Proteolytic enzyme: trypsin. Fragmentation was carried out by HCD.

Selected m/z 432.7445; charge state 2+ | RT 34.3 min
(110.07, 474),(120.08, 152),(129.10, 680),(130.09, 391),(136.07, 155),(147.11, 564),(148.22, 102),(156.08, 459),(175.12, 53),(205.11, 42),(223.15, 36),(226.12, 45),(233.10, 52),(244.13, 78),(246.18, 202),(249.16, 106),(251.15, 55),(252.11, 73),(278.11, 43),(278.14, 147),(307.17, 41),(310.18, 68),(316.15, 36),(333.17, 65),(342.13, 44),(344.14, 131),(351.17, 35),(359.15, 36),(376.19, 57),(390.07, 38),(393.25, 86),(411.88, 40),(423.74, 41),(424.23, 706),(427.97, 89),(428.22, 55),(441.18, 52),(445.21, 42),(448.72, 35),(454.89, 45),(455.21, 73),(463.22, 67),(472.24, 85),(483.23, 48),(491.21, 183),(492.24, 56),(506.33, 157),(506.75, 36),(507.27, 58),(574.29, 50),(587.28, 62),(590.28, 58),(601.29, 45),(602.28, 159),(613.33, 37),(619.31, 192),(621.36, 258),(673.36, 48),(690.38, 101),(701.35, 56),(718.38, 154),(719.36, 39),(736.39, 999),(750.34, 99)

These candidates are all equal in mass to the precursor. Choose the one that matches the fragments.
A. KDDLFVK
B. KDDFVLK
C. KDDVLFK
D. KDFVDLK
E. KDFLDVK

KDDLFVK, candidate A. A count of matched b and y ions gives 11 for A, 7 for B, 7 for C, 5 for D and 7 for E.

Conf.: firm, 99%
What each peak is:
y6: 736.39
prec-NH3^2+: 424.23
y1-H2O: 129.10
y1: 147.11
y1-NH3: 130.09
y5: 621.36
y2: 246.18
b5: 619.31
int. DDLF: 491.21
b5-NH3: 602.28
y4: 506.33
b6: 718.38
immonium F: 120.08
int. DDL: 344.14
a6: 690.38
y3: 393.25
b4: 472.24
b2: 244.13
b4-NH3: 455.21
int. DLF: 376.19
b6-NH3: 701.35
b2-H2O: 226.12
b5-H2O: 601.29
b3-NH3: 342.13
prec-H2O^2+: 423.74
y6-NH3: 719.36
b3: 359.15
b6-NH3^2+: 351.17